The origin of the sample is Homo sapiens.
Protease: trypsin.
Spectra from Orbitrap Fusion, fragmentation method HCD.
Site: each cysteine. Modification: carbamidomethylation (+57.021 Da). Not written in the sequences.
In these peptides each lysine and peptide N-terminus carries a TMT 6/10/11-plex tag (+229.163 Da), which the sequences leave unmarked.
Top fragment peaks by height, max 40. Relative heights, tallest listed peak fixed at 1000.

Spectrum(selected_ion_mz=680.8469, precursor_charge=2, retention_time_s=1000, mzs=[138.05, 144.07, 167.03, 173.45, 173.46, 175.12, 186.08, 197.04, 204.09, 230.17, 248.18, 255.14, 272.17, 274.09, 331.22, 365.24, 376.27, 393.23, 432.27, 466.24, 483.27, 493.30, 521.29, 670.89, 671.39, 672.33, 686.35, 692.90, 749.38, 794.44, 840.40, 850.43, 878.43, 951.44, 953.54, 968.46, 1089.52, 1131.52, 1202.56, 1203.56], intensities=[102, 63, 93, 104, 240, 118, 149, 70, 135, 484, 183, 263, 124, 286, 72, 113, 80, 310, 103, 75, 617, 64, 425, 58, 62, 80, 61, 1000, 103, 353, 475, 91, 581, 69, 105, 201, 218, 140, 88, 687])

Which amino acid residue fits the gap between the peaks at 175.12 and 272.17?
Here the gap is 97.05, a match for proline (P) with its residue mass of 97.05.

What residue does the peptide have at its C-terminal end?
That is arginine (R).

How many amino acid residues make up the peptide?
Length: 9 residues.

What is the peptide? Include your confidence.
YQPMEPNPR
Reliability: 99%

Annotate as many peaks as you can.
| m/z | ion |
|---|---|
| 175.12 | y1 |
| 272.17 | y2 |
| 483.27 | y4 |
| 840.40 | y7 |
| 968.46 | y8 |
| 393.23 | b1 |
| 521.29 | b2 |
| 749.38 | b4 |
| 878.43 | b5 |
| 1089.52 | b7 |
| 255.14 | y2-NH3 |
| 466.24 | y4-NH3 |
| 951.44 | y8-NH3 |
| 365.24 | a1 |
| 493.30 | a2 |
| 850.43 | a5 |
| 672.33 | parent-NH3++ |
| 230.17 | whole tag |

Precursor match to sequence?
A theoretical m/z of 680.8477 puts the error at -1.1 ppm.